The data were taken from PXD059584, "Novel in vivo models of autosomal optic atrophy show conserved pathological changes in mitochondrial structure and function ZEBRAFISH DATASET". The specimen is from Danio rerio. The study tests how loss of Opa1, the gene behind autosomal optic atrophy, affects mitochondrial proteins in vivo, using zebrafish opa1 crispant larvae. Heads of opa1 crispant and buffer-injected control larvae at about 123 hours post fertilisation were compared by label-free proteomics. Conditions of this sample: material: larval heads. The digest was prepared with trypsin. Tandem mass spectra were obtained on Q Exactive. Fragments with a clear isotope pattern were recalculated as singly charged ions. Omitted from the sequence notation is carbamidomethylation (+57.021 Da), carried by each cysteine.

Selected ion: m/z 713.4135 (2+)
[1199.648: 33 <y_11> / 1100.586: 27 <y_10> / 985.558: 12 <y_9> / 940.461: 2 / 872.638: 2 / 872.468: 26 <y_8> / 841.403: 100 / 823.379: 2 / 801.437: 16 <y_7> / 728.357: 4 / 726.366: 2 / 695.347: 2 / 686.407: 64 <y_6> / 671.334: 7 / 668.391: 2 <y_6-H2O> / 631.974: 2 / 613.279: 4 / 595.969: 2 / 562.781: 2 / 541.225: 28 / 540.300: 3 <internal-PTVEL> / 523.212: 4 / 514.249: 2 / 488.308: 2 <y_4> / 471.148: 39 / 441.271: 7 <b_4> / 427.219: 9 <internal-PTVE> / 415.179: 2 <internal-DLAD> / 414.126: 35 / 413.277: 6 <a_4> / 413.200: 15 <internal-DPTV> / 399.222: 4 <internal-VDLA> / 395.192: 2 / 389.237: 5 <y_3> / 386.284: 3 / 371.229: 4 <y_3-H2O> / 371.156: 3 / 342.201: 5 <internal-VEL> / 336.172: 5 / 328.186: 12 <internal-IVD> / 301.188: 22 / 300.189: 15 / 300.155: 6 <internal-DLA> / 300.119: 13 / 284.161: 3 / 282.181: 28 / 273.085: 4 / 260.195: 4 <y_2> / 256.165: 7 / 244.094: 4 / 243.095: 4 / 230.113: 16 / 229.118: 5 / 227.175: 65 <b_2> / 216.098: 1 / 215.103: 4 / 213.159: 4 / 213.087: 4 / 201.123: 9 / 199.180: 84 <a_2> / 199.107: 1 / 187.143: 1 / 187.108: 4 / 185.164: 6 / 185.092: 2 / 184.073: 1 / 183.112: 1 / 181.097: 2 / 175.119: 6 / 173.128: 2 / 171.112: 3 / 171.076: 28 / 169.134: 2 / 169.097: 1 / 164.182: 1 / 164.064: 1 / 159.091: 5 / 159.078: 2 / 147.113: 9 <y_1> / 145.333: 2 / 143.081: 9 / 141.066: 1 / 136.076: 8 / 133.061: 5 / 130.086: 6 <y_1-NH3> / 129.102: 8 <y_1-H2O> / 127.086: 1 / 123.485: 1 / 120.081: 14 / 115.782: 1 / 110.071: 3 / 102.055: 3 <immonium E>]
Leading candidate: LIVDLADPTVELK (near certain, 99%)
Modified residues: none
Chemical formula: C65H112N14O21
Calculated mass: 1424.8126 Da
Error: -0.1 ppm
Explained intensity: 46%
Backbone bonds with an ion: 10 of 12
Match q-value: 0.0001
From protein: Myosin-binding protein C, slow-type isoform X1 (mybpc1, A0AC58J6F6)
Organism: Danio rerio
Neutral mass: 1424.812 Da